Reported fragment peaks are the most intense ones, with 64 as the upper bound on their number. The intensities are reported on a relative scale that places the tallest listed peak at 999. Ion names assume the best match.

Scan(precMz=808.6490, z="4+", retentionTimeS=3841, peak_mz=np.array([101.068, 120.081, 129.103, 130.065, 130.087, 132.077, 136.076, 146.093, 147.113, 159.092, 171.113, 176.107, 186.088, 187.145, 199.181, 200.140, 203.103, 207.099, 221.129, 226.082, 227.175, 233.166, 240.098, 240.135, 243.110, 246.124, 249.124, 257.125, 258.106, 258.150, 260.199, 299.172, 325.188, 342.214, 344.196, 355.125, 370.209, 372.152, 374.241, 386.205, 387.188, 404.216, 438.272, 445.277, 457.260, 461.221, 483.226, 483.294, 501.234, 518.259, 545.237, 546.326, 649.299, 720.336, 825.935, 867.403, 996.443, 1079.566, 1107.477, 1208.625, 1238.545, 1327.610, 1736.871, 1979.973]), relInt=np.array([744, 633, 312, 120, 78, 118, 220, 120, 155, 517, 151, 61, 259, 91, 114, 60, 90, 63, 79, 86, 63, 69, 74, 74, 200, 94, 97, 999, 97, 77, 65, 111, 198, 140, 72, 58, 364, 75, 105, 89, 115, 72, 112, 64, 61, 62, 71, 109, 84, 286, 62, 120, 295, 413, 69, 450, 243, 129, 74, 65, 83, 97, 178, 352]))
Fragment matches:
* 257.125 = b3
* 120.081 = immonium F
* 867.403 = y7
* 720.336 = y6
* 370.209 = b4
* 129.103 = y1-H2O
* 649.299 = y5
* 518.259 = y4
* 186.088 = int(GQ)
* 996.443 = y8
* 136.076 = immonium Y
* 243.110 = int(NQ)
* 147.113 = y1
* 342.214 = a4
* 387.188 = y3-NH3
* 199.181 = int(LI-CO)
* 299.172 = int(GQL)
* 483.294 = b5
* 249.124 = int(FT)
* 386.205 = y3-H2O
* 501.234 = y4-NH3
* 1238.545 = y10
* 221.129 = int(FT-CO)
* 130.087 = y1-NH3
* 372.152 = int(NQE)
* 1107.477 = y9-NH3
* 240.098 = b3-NH3
* 404.216 = y3
* 227.175 = int(LI)
Ranked matches:
* AGQLIFTLDSTKEQYNLANQEFAMNQEK (confidence 90%)
Modified residues: none
Chemical formula: C141H219N37O48S
Calculated mass: 3230.5554 Da
Precursor error: +3.6 ppm
Matched intensity: 58%
Source protein: Efflux RND transporter periplasmic adaptor subunit (FUT82_12195, A0A0B7GRZ7)
Residues: 95-122
Precursor neutral mass: 3230.567 Da
Order taken from the database: A1-Q3, F6-A18, N19-Q20, Q26-E27
Probable second peptide in the scan: IGSWGWSGGAQKEYEQLTANLK (3+), giving b2 171.113, y2 260.199, y3 374.241, y4 445.277, y5 546.326, y10 1208.625

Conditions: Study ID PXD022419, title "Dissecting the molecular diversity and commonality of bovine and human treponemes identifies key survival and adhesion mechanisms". Sample details: material: cell pellet. The proteins were cleaved with trypsin. Run on Q Exactive.